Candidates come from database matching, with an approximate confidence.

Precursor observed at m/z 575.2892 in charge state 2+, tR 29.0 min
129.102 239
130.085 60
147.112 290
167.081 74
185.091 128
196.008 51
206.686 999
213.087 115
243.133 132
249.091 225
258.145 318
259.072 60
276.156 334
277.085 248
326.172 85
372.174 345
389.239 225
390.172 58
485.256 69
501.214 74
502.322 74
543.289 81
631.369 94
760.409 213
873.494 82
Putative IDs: {"M[Oxidation]EIEEIIEK": "99%"}
Mods: oxidation on M1
Precursor error: +0.3 ppm
Intensity explained: 70%
Bonds covered: 7 of 8
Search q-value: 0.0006
Neutral mass: 1148.564 Da
Peak labels: internal EIE 372.17, y2 276.16, y2-18 258.15, y1 147.11, b2 277.09, y1-18 129.10, a2 249.09, y3 389.24, y6 760.41, internal EI 243.13, b2-64 213.09, y5 631.37, b3-64 326.17, y7 873.49, parent-64^2 543.29, y4 502.32, y1-17 130.09, b2-18 259.07, b3 390.17

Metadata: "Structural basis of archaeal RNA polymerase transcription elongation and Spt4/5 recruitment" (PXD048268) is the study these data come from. Source organism: Pyrococcus furiosus. Sample conditions: strain: HisOnly; material: His-tag affinity eluate from cell lysate; genotype: plasmid expressing 6xHis-tag only; treatment: pulldown bait: His-tag only (control); time: 12 hours growth; medium: half-strength SME with yeast extract, peptone, pyruvate; setting: 95 °C, anaerobic. Enzymatic digestion was performed using trypsin. Recorded on Q Exactive HF.